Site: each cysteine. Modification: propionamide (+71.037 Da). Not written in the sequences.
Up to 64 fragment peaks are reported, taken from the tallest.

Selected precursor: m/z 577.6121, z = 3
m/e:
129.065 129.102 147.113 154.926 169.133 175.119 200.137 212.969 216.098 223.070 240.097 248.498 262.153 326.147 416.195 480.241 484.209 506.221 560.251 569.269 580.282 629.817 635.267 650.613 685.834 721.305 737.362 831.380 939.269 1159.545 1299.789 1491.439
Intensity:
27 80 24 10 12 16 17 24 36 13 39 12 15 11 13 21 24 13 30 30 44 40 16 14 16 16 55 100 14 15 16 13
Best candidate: EQSQVAEKPVEDESR
Conf.: 99%
Modifications: none
Error: +1.5 ppm
Explained intensity: 51%
Bonds covered: 9 of 14
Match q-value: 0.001
Protein's organism: Bos taurus
Residues the ladder does not order: E1-Q2, S3-Q4, A6-E7, P9-V10, D12-E13
Marked peaks: 175.119 is y1, 216.098 is QS internal, 240.097 is b2-18, 262.153 is y2, 416.195 is y7^2, 480.241 is y8^2, 506.221 is y4, 580.282 is y10^2, 629.817 is y11^2, 635.267 is y5, 737.362 is y13^2, 831.380 is y7, 1159.545 is y10

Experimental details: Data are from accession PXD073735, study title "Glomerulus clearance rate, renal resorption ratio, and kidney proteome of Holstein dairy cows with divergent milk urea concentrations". Sample from Bos taurus. Recorded for this sample: strain: German Holstein; material: kidney cortex and medulla; medium: total mixed ration, 15% crude protein. Enzyme: trypsin. Tandem mass spectra were obtained on Q Exactive HF.